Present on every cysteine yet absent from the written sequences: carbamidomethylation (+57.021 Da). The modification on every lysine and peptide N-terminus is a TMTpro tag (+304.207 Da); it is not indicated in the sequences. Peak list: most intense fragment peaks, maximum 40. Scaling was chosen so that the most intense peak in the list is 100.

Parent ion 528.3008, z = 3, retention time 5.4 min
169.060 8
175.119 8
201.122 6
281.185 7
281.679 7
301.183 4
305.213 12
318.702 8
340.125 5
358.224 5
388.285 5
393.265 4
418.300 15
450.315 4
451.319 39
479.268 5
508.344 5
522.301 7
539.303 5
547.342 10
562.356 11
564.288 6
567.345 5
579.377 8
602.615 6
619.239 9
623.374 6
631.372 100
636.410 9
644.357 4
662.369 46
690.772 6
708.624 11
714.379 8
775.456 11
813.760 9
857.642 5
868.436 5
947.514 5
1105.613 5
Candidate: LEDLGDGQK
Conf.: 99%
Chemical formula: C56[13C]14H117N13[15N]4O23; Calculated mass: 1581.8859 Da; Intensity explained: 43%; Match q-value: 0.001; Organism: Homo sapiens; Measured neutral mass: 1581.881 Da; Specificity: one end was not made by the enzyme; Residues the ladder does not order: G5-D6
Fragment matches:
662.369 b3
451.319 y1
418.300 b1
305.213 whole tag
775.456 b4
562.356 y2-NH3
547.342 b2
636.410 y3
318.702 y3++
579.377 y2
522.301 parent-H2O+++
281.679 y2-NH3++
947.514 b6
644.357 b3-H2O

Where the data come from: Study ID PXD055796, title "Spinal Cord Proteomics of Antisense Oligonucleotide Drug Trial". Source organism: Homo sapiens. Sample details: run type: fraction series; material: spinal cord tissue; extract: high-pH reversed-phase peptide fraction; fraction: 62. Enzyme used for proteolysis: trypsin. For these measurements the instrument was Orbitrap Astral and fragmentation was done by HCD.